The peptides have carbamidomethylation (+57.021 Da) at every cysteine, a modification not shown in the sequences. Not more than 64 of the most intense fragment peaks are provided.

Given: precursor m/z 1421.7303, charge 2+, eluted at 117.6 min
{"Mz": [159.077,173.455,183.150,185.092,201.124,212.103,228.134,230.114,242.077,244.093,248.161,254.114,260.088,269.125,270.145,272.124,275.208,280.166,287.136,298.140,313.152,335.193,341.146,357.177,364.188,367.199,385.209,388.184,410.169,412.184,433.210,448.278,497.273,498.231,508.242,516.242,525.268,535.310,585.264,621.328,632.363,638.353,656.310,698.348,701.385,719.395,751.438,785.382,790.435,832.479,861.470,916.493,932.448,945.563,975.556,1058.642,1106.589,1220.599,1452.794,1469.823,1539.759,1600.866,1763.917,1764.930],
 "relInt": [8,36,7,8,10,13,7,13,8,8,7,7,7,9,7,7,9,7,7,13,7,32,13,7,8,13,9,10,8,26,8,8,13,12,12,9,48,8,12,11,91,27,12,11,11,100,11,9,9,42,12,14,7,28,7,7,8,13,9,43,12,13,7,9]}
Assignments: 159.077 (b2) | 185.092 (internal SP) | 201.124 (internal SL) | 212.103 (internal TQ-H2O) | 228.134 (internal NI) | 230.114 (internal TQ) | 244.093 (internal EN) | 248.161 (y2) | 254.114 (internal SPS-H2O) | 269.125 (b3-H2O) | 272.124 (internal SPS) | 287.136 (b3) | 298.140 (internal PAE) | 335.193 (y3) | 357.177 (internal ENI) | 364.188 (internal LSY) | 385.209 (internal ISPS) | 388.184 (b4) | 412.184 (internal PAEN) | 448.278 (y4) | 498.231 (b6-H2O) | 516.242 (b6) | 525.268 (internal PAENI) | 535.310 (y5) | 585.264 (b7-H2O) | 632.363 (y6) | 638.353 (internal PAENII) | 698.348 (b8-H2O) | 701.385 (y7-H2O) | 719.395 (y7) | 785.382 (b9-H2O) | 832.479 (y8) | 945.563 (y9) | 1058.642 (y10) | 1452.794 (y14-NH3) | 1469.823 (y14) | 1600.866 (y15) | 1763.917 (y16) | 1764.930 (y16 iso1)
Candidates: {"GTQTGASLSYLYMPAENIIISPSISTK": "confident, 99%"}
Formula: C126H204N30O42S | Calculated monoisotopic mass: 2841.4470 Da | Precursor error: -0.3 ppm | Share of listed intensity explained: 73% | Cleavages seen: 16 of 26 | Protein: Outer membrane insertion signal domain protein (HMPREF0397_0690, D5RBV5) | Measured neutral mass: 2841.446 Da | Residues whose order the peaks leave open: G1-T2, G5-A6, S7-L11, P14-N17, T26-K27

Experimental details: Sample origin: Fusobacterium nucleatum subsp. nucleatum ATCC 23726. Conditions of this sample: strain: ATCC 23726; material: cells; genome: NZ_CP028109.1. The enzyme used for digestion was trypsin. Fragment spectra were generated by HCD and measured on Orbitrap Fusion.